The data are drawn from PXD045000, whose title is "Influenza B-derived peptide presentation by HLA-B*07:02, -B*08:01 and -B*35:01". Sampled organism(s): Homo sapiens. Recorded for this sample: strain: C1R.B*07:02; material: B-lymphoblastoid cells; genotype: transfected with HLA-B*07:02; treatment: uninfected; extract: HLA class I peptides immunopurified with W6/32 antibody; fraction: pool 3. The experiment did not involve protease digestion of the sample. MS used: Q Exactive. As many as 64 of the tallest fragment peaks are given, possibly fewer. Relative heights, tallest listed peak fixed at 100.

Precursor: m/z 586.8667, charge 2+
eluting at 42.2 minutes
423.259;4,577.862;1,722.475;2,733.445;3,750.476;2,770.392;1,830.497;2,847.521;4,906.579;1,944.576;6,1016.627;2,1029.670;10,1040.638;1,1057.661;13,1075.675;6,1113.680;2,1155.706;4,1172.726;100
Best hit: RPRINIPPLP, 0.99
Modifications: none
Calculated monoisotopic mass: 1171.7190 Da
Error: -0.1 ppm
Cleavages seen: 5 of 9
Protein: Protein WWC3 (WWC3, Q9ULE0)
Protein positions: 1203-1212
Interpreted peaks:
423.259;4 <y4>,577.862;1 <precursor-H2O^2+>,722.475;2 <a6>,733.445;3 <b6-NH3>,750.476;2 <b6>,770.392;1 <n/a>,830.497;2 <b7-NH3>,847.521;4 <b7>,906.579;1 <n/a>,944.576;6 <b8>,1016.627;2 <y9>,1029.670;10 <a9>,1040.638;1 <b9-NH3>,1057.661;13 <b9>,1075.675;6 <n/a>,1113.680;2 <n/a>,1155.706;4 <n/a>,1172.726;100 <precursor>